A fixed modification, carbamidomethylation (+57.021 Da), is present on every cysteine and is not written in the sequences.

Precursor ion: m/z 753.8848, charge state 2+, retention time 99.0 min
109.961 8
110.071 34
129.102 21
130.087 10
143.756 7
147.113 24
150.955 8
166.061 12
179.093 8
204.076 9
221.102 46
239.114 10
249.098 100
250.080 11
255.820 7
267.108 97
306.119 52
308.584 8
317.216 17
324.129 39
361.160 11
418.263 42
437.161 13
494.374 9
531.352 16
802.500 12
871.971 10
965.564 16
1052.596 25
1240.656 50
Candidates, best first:
1. EHGMSYTGLITGLK	firm, 99%
Modifications: none
Molecular formula: C66H107N17O21S
Monoisotopic mass: 1505.7548 Da
Mass error: +0.2 ppm
Share of listed intensity explained: 79%
Backbone bonds with an ion: 9 of 13
Protein match: 50S ribosomal protein L20 (CHLRE_01g052350v5, A8HNL1)
Position in protein: 62-75
Organism: Chlamydomonas reinhardtii
Stretches of unproven order: E1-H2, T7-L9, G12-L13
Fragment annotation: [(110.071, "imm H"), (129.102, "y1-H2O"), (130.087, "y1-NH3"), (147.113, "y1"), (239.114, "a2"), (249.098, "b2-H2O"), (267.108, "b2"), (306.119, "b3-H2O"), (317.216, "y3"), (324.129, "b3"), (418.263, "y4"), (437.161, "b4-H2O"), (531.352, "y5"), (802.500, "y8"), (965.564, "y9"), (1052.596, "y10"), (1240.656, "y12")]

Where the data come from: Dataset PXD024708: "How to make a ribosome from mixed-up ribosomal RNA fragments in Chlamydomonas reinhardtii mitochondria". The biological material was derived from Chlamydomonas reinhardtii. The digestion used trypsin. What were the spectra measured on? Q Exactive.